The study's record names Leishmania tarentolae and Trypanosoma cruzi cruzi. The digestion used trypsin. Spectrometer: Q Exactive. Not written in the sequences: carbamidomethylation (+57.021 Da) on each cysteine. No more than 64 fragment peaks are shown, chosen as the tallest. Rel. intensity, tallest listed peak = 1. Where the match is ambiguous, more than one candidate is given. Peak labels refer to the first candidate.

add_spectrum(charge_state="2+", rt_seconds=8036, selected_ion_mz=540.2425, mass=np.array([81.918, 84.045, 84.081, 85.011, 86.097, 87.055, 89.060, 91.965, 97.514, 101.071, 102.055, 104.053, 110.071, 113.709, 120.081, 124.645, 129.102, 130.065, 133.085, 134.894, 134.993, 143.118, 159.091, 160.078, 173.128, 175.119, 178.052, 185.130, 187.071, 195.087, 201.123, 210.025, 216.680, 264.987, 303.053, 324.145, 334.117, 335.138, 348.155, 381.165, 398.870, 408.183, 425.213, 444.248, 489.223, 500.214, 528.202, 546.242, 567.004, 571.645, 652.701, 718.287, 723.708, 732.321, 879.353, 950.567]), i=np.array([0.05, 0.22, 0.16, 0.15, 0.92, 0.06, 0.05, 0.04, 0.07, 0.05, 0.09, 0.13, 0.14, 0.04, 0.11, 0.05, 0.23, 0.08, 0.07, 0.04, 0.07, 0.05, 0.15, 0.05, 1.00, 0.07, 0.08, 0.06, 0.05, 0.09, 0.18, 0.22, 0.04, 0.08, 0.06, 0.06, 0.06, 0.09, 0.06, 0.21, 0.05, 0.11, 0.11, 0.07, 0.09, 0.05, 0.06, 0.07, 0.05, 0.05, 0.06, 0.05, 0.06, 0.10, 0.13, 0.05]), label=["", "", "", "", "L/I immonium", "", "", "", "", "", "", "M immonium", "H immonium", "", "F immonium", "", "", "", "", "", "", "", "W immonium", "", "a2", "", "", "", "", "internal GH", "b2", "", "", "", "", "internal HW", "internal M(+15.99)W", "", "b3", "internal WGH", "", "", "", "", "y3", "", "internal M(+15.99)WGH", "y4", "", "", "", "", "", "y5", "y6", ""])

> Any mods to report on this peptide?
Yes. Modification entry: oxidation on M3.

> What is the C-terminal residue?
F, that is, phenylalanine.

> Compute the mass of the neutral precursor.
That works out to 1078.470 Da: (m/z − 1.00728) × 2.

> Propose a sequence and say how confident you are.
SLM(+15.99)WGHWF (strong)

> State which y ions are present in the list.
y3, y4, y5 and y6.

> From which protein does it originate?
Uncharacterized protein (ECC02_000766, A0A7J6YI75, Trypanosoma cruzi), residues 254 to 261 (not unique: other genes encoding it, 3).

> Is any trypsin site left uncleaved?
No, none.